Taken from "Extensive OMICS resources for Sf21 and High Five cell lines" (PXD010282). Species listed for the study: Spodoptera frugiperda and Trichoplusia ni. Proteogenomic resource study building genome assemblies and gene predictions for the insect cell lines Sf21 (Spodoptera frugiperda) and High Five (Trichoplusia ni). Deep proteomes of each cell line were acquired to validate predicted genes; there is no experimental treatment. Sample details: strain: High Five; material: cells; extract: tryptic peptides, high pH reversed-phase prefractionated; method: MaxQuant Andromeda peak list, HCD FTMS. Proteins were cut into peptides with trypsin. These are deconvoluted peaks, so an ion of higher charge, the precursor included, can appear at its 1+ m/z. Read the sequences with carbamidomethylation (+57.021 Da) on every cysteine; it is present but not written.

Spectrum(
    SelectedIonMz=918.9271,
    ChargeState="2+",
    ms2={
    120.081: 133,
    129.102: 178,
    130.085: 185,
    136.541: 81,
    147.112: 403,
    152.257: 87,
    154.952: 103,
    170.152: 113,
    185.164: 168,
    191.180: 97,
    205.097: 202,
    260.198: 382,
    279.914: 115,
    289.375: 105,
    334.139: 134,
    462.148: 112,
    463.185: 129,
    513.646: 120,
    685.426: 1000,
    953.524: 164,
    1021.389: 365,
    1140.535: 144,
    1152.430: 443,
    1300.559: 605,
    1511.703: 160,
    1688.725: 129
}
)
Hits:
1) FGEEYEEHMPNTILK	near certain
Mods: none
Chemical formula: C82H121N19O27S
Error: -0.2 ppm
From protein: Fatty acid-binding protein-like (LOC113491740, A0A7E5V8S4)
Position in protein: 66-80
Protein's organism: Trichoplusia ni
Stretches of unproven order: F1-G2, Y5-E7, P10-I13
Peak annotations:
mz,ion
147.11,y1
260.20,y2
685.43,y6
953.52,y8
205.10,b2
334.14,b3
463.19,b4
1021.39,b8
1152.43,b9
129.10,y1-H2O
130.09,y1-NH3
120.08,imm. F